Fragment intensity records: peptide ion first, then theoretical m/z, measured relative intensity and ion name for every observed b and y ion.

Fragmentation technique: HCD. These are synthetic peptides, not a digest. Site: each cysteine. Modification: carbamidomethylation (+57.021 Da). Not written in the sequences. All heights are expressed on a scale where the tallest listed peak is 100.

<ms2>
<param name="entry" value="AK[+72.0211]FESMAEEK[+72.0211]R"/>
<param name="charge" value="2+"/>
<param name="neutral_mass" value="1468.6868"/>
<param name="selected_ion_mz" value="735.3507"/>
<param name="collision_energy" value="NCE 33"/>
<mz_array>175.1190 272.1605 375.2350 419.2289 504.2776 633.3203 704.3574 835.3978 922.4299 1051.4724 1198.5409</mz_array>
<intensity_array>20 43 8 10 10 9 19 15 39 38 100</intensity_array>
<ann>"y1" "b2" "y2" "b3" "y3" "y4" "y5" "y6" "y7" "y8" "y9"</ann>
</ms2>

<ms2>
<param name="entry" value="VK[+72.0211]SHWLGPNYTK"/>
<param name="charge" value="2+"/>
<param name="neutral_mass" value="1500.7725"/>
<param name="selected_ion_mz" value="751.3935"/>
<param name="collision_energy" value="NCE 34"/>
<mz_array>147.1128 248.1605 300.1918 387.2238 411.2238 524.2827 622.3195 679.3409 701.8593 710.3621 792.4250 823.4461 880.4676 978.5043 1091.5632 1115.5632 1202.5953</mz_array>
<intensity_array>100 40 42 22 24 40 39 94 52 55 36 49 23 65 45 28 51</intensity_array>
<ann>"y1" "y2" "b2" "b3" "y3" "b4" "y5" "y6" "y11^2+" "b5" "y7" "b6" "b7" "y8" "b9" "y9" "y10"</ann>
</ms2>

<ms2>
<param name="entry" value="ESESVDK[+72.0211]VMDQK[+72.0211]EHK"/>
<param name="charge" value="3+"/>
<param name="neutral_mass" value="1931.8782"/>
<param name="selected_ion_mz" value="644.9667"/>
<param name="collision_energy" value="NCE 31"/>
<mz_array>147.1128 207.1108 217.0819 284.1717 307.1689 346.1245 371.1981 413.2143 494.2318 532.2249 543.7661 613.3304 643.8241 701.3376 741.3890 750.8718 794.3878 825.3642 856.4159 858.9091 902.4251 946.4364 987.4564 1086.5248 1286.6409 1401.6678</mz_array>
<intensity_array>41 1 42 26 2 5 14 27 20 2 23 29 39 100 18 45 68 2 46 9 21 1 99 34 8 6</intensity_array>
<ann>"y1" "y3^2+" "b2" "y2" "y4^2+" "b3" "y5^2+" "y3" "y7^2+" "b5" "y8^2+" "y4" "y9^2+" "y10^2+" "y5" "y11^2+" "y12^2+" "b13^2+" "y6" "y13^2+" "y14^2+" "b8" "y7" "y8" "y9" "y10"</ann>
</ms2>